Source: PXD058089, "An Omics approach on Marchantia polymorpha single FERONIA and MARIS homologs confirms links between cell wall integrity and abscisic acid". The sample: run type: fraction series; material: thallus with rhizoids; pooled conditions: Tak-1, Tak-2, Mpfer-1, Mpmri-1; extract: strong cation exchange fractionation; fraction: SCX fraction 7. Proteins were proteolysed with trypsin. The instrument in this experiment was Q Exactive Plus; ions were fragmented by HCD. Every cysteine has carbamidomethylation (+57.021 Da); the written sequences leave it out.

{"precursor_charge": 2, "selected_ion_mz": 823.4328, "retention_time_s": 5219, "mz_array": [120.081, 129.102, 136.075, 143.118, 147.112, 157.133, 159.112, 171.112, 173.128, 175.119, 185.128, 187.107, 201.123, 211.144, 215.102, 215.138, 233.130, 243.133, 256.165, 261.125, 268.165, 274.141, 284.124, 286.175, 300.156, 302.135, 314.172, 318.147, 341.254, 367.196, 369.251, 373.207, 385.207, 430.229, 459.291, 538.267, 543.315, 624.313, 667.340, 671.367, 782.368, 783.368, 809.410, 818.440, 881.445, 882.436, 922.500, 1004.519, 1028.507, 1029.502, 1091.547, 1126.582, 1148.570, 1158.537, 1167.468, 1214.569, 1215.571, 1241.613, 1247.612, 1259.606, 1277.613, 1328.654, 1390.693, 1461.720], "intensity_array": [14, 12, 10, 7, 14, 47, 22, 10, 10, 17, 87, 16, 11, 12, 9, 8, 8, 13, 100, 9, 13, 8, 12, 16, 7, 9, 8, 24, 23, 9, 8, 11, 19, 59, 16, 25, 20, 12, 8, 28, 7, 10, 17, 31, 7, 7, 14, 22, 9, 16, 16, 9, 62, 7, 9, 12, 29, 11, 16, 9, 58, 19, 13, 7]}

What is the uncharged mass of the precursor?
Taking the proton mass 1.00728 off the m/z and then multiplying by 2 gives 1644.851 Da.

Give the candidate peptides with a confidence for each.
#1 LAAIEGSWFGAIGPEK | 0.99

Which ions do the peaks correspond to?
120.081: immonium F
129.102: y(1)-H2O+
143.118: int IG-CO
147.112: y(1)+
157.133: a(2)+
171.112: int IG
185.128: b(2)+
215.138: int IE-CO
243.133: int IE
256.165: b(3)+
268.165: int IGP
284.124: int GPE
300.156: int IEG
314.172: int AIE
341.254: a(4)+
369.251: b(4)+
373.207: y(3)+
385.207: int AAIE
430.229: y(4)+
543.315: y(5)+
671.367: y(7)+
818.440: y(8)+
1004.519: y(9)+
1091.547: y(10)+
1148.570: y(11)+
1259.606: y(12)-H2O+
1277.613: y(12)+
1390.693: y(13)+
1461.720: y(14)+

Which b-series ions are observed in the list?
b2, b3 and b4.

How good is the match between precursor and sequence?
Calculation gives m/z 823.4329, hence an error of -0.1 ppm.

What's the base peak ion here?
The signal at m/z 256.165 is annotated b(3)+: the first 3 residues (LAA), charge 1+.